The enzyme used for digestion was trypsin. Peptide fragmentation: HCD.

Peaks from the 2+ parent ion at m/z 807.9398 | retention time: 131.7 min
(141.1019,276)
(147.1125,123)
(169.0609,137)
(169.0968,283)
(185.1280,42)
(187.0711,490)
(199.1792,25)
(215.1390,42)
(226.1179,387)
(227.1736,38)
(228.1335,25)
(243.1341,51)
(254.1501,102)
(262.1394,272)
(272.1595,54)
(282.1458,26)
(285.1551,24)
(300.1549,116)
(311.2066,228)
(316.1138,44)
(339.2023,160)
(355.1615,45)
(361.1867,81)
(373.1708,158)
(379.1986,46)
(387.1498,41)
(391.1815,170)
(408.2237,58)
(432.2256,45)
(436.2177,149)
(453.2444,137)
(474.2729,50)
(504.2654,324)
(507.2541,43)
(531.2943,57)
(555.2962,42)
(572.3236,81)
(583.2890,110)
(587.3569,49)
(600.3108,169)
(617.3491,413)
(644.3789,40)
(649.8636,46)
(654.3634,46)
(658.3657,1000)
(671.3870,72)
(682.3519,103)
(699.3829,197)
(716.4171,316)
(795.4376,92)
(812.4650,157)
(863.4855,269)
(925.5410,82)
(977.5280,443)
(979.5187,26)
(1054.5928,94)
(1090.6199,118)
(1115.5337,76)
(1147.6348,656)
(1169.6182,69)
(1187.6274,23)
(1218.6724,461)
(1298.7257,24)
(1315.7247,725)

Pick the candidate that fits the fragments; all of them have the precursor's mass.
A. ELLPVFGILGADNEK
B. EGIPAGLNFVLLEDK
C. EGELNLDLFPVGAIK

EGIPAGLNFVLLEDK (B). The b and y ion matches total 2 for A, 15 for B and 3 for C.

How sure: near certain, 99%
Annotation:
* 141.1019 = internal PA-CO
* 147.1125 = y1
* 169.0609 = b2-H2O
* 169.0968 = internal PA
* 187.0711 = b2
* 199.1792 = internal LL-CO
* 215.1390 = internal LE-CO
* 226.1179 = internal PAG
* 227.1736 = internal LL
* 228.1335 = internal LN
* 243.1341 = internal LE
* 262.1394 = y2
* 272.1595 = a3
* 282.1458 = b3-H2O
* 285.1551 = internal GLN
* 300.1549 = b3
* 339.2023 = internal GIPA
* 361.1867 = internal NFV
* 373.1708 = y3-H2O
* 379.1986 = b4-H2O
* 391.1815 = y3
* 432.2256 = internal GLNF
* 453.2444 = internal PAGLN
* 474.2729 = internal LNFV
* 504.2654 = y4
* 507.2541 = b6-H2O
* 600.3108 = internal PAGLNF
* 617.3491 = y5
* 658.3657 = y12++
* 716.4171 = y6
* 863.4855 = y7
* 977.5280 = y8
* 1090.6199 = y9
* 1147.6348 = y10
* 1218.6724 = y11
* 1315.7247 = y12